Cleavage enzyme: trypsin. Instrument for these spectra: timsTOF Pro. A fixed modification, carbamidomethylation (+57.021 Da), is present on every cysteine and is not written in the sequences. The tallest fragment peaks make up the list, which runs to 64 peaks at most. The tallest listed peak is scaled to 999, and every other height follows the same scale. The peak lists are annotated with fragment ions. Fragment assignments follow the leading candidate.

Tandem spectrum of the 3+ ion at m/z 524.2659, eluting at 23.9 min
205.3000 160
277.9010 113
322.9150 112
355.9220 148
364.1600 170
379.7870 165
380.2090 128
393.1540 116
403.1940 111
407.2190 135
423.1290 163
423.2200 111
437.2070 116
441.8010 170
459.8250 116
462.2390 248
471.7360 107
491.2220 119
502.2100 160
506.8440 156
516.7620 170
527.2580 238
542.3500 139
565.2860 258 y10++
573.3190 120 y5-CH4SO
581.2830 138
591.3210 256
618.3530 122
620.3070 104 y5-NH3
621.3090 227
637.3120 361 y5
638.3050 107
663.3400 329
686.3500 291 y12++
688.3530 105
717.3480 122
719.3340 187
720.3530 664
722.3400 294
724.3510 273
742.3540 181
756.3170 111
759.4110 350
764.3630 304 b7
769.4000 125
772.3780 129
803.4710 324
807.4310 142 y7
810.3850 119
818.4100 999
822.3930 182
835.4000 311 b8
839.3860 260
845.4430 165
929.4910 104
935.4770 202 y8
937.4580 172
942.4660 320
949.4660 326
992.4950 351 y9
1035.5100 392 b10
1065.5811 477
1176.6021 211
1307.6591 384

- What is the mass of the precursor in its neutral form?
  1569.776 Da [(m/z − 1.00728) × 3].

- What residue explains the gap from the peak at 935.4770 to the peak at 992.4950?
  Gap 57.0180: glycine (G), residue mass 57.0215.

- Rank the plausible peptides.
  AQLEHGQAVTELM(+15.99)K
Match confidence: 0.99